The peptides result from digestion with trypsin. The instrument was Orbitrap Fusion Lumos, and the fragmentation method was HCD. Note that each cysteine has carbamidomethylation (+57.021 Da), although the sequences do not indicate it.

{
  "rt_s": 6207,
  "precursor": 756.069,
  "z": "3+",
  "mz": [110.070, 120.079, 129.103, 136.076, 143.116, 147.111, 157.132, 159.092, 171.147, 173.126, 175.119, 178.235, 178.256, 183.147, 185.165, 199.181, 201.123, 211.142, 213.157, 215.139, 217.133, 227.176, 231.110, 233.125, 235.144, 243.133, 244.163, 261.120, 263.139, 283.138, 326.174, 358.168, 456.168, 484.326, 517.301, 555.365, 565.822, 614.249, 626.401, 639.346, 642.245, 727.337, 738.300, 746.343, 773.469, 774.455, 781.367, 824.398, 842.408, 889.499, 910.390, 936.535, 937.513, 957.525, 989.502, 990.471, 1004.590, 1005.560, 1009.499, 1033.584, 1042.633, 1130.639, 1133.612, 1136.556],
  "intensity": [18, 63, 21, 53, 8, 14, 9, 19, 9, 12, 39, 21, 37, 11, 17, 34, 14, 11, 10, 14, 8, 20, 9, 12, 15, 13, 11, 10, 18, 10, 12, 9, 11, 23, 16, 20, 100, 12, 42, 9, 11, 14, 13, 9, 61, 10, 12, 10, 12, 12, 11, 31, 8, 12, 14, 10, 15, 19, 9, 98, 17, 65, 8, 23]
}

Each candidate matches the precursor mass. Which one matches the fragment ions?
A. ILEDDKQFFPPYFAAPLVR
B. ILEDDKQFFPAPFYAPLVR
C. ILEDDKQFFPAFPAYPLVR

ILEDDKQFFPPYFAAPLVR, candidate A. Number of matched b and y ions: 13 for A, 11 for B and 10 for C.

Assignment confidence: almost certain, 99%
Interpreted peaks: 120.08 = immonium F, 136.08 = immonium Y, 175.12 = y1, 199.18 = a2, 215.14 = internal-LE-CO, 227.18 = b2, 243.13 = internal-LE, 484.33 = y4, 517.30 = y9++, 555.37 = y5, 565.82 = y10++, 626.40 = y6, 773.47 = y7, 936.54 = y8, 989.50 = b8, 1033.58 = y9, 1130.64 = y10, 1136.56 = b9